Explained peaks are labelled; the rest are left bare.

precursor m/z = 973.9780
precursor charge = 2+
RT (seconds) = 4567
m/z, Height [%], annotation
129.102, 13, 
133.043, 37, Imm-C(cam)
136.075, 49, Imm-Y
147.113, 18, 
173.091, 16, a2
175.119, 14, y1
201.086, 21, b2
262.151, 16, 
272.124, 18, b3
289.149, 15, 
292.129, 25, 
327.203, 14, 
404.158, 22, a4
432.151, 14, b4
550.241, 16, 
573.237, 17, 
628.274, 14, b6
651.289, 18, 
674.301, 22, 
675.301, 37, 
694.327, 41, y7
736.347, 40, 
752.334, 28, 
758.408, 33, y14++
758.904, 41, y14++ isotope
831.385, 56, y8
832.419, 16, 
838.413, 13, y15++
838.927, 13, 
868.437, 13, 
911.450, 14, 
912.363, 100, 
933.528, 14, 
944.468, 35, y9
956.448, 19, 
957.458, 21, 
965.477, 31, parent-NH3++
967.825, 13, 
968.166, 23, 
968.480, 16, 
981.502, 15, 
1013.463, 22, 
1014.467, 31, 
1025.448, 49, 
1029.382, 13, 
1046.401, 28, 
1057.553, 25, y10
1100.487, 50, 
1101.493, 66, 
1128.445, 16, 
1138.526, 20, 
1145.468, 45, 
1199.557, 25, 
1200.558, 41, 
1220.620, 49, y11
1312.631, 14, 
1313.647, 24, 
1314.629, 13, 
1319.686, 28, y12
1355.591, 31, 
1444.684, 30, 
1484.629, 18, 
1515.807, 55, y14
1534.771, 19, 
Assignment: AEAC(+57.02)PVVYLLHGYGGNAR 0.99
PTMs: carbamidomethylation on C4; Precursor error: -2.8 ppm; Cleavages seen: 10 of 17; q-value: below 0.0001; Order not shown by the fragments: A1-E2, P5-V6, G12-A17

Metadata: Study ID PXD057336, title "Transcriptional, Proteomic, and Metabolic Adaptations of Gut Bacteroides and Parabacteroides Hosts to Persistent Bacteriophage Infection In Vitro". The enzyme used for digestion was trypsin. Data were collected with HCD fragmentation on Orbitrap Exploris 480.